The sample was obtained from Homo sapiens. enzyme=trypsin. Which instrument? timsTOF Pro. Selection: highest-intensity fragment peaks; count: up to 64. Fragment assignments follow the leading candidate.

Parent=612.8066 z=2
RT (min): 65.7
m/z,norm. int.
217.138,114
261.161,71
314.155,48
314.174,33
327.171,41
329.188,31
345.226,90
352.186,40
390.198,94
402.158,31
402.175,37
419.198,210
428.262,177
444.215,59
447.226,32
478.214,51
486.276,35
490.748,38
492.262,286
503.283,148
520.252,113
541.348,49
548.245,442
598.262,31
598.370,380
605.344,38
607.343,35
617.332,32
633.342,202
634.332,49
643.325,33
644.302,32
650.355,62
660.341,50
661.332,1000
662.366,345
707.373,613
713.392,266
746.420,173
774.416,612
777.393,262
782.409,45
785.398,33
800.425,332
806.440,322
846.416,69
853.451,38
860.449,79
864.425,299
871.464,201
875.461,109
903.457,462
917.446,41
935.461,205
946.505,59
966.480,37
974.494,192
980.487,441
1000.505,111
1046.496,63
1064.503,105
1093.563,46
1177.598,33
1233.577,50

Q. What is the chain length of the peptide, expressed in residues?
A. The peptide has 11 residues.

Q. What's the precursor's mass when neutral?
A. Taking the proton mass 1.00728 off the m/z and then multiplying by 2 gives 1223.599 Da.

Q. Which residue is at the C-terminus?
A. Lysine, written K.

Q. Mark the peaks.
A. 217.14 a2; 390.20 y4; 490.75 y9++; 503.28 y5; 650.36 y6; 707.37 y7; 806.44 y8; 980.49 y9; 1093.56 y10

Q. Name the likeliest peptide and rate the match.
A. MIC(pam)VGFLEGGK
Posterior probability: 0.99

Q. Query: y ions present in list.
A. y4, y5, y6, y7, y8, y9 and y10.